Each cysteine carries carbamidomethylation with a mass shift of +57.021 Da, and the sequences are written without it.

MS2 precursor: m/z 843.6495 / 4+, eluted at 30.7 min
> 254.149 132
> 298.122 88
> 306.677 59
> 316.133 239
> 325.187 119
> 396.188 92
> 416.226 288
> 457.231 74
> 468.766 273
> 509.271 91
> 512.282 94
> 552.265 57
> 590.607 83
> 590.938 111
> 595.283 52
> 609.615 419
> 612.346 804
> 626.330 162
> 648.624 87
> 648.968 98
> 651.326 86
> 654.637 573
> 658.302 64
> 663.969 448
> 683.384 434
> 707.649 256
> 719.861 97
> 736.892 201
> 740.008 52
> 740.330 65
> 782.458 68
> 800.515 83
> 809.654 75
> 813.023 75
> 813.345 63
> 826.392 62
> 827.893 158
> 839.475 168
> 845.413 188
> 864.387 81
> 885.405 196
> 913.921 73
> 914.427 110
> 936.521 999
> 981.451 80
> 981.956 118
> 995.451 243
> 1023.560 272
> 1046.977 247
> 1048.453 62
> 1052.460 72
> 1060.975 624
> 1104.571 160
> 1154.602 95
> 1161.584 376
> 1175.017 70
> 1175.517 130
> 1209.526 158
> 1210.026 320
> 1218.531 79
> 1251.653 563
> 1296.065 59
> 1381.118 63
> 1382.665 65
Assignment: RGGHHRPDSSTLHTDDGYMPMSPGVAPVPSGR (confident, 99%)
Calculated mass: 3370.5684 Da
Share of listed intensity explained: 73%
Source protein: Insulin receptor substrate 1 (IRS1, P35568)
Neutral mass: 3370.569 Da
Order not fixed by the main ion series: R1-D8, S9-L12, T14-D15, P27-V28, P29-R32
Assigned peaks:
* 416.226 = y4
* 612.346 = y6
* 306.677 = y6++
* 683.384 = y7
* 782.458 = y8
* 839.475 = y9
* 936.521 = y10
* 468.766 = y10++
* 1023.560 = y11
* 512.282 = y11++
* 1154.602 = y12
* 1251.653 = y13
* 626.330 = y13++
* 457.231 = b8++
* 651.326 = b12++
* 719.861 = b13++
* 827.893 = b15++
* 552.265 = b15+++
* 885.405 = b16++
* 590.607 = b16+++
* 913.921 = b17++
* 609.615 = b17+++
* 995.451 = b18++
* 663.969 = b18+++
* 1060.975 = b19++
* 707.649 = b19+++
* 740.008 = b20+++
* 1175.017 = b21++
* 1218.531 = b22++
* 1052.460 = b19-NH3++
* 1209.526 = b22-H2O++
* 1210.026 = b22-NH3++
* 254.149 = internal PGV
* 298.122 = internal PMS-H2O
* 316.133 = internal PMS
* 325.187 = internal PGVA
* 590.938 = b16+++ M+1
* 914.427 = b17++ M+1
* 1175.517 = b21++ M+1

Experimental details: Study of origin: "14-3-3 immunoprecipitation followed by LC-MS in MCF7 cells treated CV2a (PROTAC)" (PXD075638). Origin (species): Homo sapiens. Conditions of this sample: strain: MCF7; material: cells; extract: pan-14-3-3 immunoprecipitation. For digestion, trypsin was used. Acquisition details: instrument Orbitrap Exploris 480, fragmentation HCD.